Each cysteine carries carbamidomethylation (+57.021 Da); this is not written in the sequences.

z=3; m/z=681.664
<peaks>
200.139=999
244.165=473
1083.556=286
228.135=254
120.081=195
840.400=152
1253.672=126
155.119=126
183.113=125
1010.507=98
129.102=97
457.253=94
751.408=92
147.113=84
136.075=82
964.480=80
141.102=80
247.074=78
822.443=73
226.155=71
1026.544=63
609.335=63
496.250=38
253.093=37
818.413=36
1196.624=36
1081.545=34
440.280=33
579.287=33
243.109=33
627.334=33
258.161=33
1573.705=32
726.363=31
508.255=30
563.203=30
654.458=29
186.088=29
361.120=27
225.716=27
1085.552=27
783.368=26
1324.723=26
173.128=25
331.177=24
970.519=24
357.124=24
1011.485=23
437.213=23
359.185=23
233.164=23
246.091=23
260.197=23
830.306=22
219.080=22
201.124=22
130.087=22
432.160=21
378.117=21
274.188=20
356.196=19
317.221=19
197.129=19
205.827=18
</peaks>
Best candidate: NIMDMNAGLGGFAAALHDPK (near certain, 99%)
Chemical formula: C88H139N25O27S2
Monoisotopic mass: 2041.9714 Da
Protein: Methyltransferase (LOC101265541, A0A3Q7GAB7)
Position in protein: 459-478
Order not shown by the fragments: N1-I2, M3-A7, G8-L9, G11-F12, H17-D18
Peaks accounted for: a2 (200.139), y2 (244.165), y11 (1083.556), b2 (228.135), immonium F (120.081), y13 (1253.672), y1-H2O (129.102), y7 (751.408), y1 (147.113), int MD (247.074), y8 (822.443), y2-H2O (226.155), y10 (1026.544), y5 (609.335), y4 (496.250), int HD (253.093), int NAG (243.109), y13++ (627.334), int NA (186.088), int DMN (361.120), a3 (331.177), int ALHD (437.213), int MN (246.091), b8-NH3 (830.306), int MD-CO (219.080), y1-NH3 (130.087), int MDM (378.117)

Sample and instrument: The sample material stems from Solanum lycopersicum. Sample conditions: strain: Micro-Tom; material: stamens from 10 mm floral buds. Protease for the digest: trypsin. Spectra from Q Exactive.